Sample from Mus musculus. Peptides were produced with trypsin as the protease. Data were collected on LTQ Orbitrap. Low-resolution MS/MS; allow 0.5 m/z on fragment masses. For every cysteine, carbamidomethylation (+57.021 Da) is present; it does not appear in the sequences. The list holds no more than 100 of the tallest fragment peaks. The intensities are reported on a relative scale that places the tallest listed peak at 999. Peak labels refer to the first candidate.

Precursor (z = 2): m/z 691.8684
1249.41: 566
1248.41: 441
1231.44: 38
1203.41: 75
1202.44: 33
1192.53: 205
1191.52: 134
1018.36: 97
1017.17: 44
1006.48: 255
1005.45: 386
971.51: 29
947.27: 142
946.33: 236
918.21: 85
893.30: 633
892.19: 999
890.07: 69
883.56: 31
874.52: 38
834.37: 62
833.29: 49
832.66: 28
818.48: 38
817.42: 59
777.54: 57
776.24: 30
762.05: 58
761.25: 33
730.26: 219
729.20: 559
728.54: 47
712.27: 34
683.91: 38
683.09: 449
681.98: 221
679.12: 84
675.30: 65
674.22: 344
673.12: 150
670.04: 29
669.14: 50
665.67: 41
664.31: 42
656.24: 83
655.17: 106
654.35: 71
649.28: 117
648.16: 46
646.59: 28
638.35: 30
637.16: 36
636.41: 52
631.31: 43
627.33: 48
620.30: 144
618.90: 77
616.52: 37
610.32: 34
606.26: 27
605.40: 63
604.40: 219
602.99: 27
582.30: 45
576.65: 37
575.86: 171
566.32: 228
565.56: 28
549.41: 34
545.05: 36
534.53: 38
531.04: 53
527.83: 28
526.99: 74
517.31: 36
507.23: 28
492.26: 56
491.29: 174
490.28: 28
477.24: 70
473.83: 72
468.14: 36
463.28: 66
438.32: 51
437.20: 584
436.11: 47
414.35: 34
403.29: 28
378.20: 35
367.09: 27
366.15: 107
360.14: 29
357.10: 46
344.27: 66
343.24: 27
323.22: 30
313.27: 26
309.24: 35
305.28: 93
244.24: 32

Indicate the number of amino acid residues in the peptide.
A total of 11 residues.

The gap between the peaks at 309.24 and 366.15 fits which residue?
The spacing comes out at 56.91. That corresponds to glycine (G), residue mass 57.02.

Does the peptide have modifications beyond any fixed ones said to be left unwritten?
Yes. Mods: a heavy SILAC label on K1 and a heavy SILAC label on R11.

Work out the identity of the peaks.
  309.24 y2 +QR[Label:13C(6)]
  366.15 y3 +G
  437.20 y4 +A
  566.32 y5 +E
  729.20 y6 +Y
  892.19 y7 +Y
  1005.45 y8 +L
  1191.52 y9 +W
  1248.41 y10 +G
  378.20 b3 +K[Label:13C(6)]GW
  491.29 b4 +L
  654.35 b5 +Y
  817.42 b6 +Y
  946.33 b7 +E
  1202.44 b10 +AGQ
  712.27 y6-NH3
  360.14 b3-H2O
  463.28 a4
  683.09 parent-H2O^2
  367.09 y3 M+1
  438.32 y4 M+1
  492.26 b4 M+1
  730.26 y6 M+1
  818.48 b6 M+1
  893.30 y7 M+1
  947.27 b7 M+1
  1006.48 y8 M+1

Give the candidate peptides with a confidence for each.
- K[Label:13C(6)]GWLYYEAGQR[Label:13C(6)]	99%

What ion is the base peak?
The ion y7 accounts for m/z 892.19: the last 7 residues (YYEAGQR), charge 1+.

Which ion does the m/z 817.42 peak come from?
The identity of the m/z 817.42 peak is b6: the first 6 residues (KGWLYY), charge 1+.

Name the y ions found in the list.
y2, y3, y4, y5, y6, y7, y8, y9 and y10.